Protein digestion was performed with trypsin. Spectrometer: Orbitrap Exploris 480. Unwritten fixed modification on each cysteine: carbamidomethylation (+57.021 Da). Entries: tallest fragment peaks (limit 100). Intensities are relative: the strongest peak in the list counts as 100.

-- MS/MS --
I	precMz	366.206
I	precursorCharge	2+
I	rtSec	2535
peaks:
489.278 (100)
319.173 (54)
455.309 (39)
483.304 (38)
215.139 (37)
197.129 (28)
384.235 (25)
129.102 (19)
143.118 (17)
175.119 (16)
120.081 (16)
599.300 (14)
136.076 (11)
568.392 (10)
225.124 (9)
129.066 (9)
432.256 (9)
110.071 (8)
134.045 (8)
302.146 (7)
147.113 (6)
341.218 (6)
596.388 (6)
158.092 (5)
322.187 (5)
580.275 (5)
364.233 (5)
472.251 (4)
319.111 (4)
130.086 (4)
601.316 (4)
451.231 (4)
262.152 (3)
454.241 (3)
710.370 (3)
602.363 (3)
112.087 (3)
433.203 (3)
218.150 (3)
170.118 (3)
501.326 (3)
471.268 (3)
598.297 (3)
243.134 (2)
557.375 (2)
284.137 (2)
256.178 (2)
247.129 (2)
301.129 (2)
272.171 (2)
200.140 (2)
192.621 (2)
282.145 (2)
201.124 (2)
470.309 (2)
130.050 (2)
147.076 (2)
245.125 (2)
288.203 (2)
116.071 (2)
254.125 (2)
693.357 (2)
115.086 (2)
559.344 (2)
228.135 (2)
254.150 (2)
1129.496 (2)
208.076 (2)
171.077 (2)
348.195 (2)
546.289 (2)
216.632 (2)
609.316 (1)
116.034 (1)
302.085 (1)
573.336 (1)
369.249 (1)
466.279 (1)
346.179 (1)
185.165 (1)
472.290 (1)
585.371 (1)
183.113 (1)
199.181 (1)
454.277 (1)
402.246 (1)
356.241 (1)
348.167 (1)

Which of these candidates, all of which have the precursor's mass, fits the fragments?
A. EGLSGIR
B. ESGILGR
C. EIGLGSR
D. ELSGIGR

Selected: C, EIGLGSR.

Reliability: 99%
Interpreted peaks:
ion	m/z
immonium R-NH3	112.087
y1-NH3+	158.092
y1+	175.119
a2+	215.139
y4++	216.632
b2-H2O+	225.124
internal GLG	228.135
b2+	243.134
y2-NH3+	245.125
y2+	262.152
b3-H2O+	282.145
y3-NH3+	302.146
y3+	319.173
internal IGLG	341.218
y4+	432.256
y5-H2O+	471.268
y5-NH3+	472.251
y5+	489.278
y6+	602.363